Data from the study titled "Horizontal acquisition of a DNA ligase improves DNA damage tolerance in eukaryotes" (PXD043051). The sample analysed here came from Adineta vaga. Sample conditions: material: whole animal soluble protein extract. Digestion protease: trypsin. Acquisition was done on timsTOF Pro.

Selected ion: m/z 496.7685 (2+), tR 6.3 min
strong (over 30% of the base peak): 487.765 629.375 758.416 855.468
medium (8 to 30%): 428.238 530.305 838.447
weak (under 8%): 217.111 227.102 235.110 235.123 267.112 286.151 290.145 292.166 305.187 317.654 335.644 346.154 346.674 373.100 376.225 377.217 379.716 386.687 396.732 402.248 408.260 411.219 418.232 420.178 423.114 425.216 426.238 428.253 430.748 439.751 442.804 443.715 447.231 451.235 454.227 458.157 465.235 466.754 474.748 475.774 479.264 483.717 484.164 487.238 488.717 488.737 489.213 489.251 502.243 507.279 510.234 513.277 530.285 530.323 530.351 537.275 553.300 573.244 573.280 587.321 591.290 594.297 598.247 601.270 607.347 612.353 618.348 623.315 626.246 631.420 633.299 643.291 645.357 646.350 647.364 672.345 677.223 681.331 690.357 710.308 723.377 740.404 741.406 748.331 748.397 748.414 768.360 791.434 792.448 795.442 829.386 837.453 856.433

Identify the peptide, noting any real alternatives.
HPEVGAVQR
Posterior probability: 99%

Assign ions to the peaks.
y8 855.47
y7 758.42
y6 629.38
precursor-H2O++ 487.77
y5 530.31
y8++ 428.24
y8-NH3 838.45
b7-H2O 672.35
b2 235.12
b3-H2O 346.15
PEVGAV internal 553.30
y2-NH3 286.15
PE internal 227.10
b6-H2O 573.28
y7-H2O 740.40
y8-H2O 837.45
b6 591.29
y3 402.25
b7 690.36
b2-H2O 217.11
y7++ 379.72
b5-H2O 502.24
y6-NH3 612.35
y5-NH3 513.28

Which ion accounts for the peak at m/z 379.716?
The annotation at m/z 379.716 is y7++, which stands for the last 7 residues (EVGAVQR), charge 2+.

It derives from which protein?
Dihydroorotase (EDS130_LOCUS7999, A0A813WY24, Adineta ricciae), residues 2007 to 2015; it is shared, with other genes numbering 2.